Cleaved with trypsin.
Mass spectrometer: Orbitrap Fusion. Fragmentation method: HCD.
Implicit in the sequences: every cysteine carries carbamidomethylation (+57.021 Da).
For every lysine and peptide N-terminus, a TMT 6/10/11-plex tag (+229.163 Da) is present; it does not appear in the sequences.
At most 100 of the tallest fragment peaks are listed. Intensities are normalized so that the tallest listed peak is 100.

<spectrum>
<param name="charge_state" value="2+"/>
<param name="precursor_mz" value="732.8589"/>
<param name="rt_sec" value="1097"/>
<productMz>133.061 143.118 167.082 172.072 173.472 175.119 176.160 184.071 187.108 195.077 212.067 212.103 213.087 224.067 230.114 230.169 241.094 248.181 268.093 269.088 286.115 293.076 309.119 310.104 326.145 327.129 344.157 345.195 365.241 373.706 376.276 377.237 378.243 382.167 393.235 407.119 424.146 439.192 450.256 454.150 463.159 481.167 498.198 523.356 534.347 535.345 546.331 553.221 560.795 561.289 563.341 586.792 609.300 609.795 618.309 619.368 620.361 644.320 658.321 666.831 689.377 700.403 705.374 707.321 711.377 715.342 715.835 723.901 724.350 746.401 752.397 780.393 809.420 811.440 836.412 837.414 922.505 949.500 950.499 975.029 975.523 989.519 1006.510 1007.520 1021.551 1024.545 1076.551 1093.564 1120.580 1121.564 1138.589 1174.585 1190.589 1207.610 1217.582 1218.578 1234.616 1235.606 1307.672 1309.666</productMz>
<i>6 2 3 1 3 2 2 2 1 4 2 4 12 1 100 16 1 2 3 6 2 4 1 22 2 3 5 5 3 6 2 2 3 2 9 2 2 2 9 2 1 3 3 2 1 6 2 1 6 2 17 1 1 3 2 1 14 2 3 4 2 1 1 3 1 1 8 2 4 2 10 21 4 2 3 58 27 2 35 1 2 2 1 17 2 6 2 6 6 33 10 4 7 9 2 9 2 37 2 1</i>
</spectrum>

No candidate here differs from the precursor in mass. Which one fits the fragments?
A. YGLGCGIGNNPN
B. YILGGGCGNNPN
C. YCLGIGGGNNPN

Pick A, YGLGCGIGNNPN. Number of matched b and y ions: 13 for A, 8 for B and 8 for C.

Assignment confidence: confident
Ions assigned: 133.061 = y1+, 172.072 = GN internal, 212.103 = y2-H2O+, 213.087 = y2-NH3+, 230.114 = y2+, 230.169 = intact tag, 286.115 = GNN internal, 326.145 = y3-H2O+, 327.129 = y3-NH3+, 344.157 = y3+, 365.241 = a1+, 393.235 = b1+, 450.256 = b2+, 498.198 = y5-NH3+, 535.345 = a3+, 563.341 = b3+, 620.361 = b4+, 724.350 = p-NH3++, 752.397 = a5+, 780.393 = b5+, 809.420 = a6+, 837.414 = b6+, 922.505 = a7+, 950.499 = b7+, 989.519 = b8-H2O+, 1007.520 = b8+, 1093.564 = a9+, 1121.564 = b9+, 1207.610 = a10+, 1218.578 = b10-NH3+, 1235.606 = b10+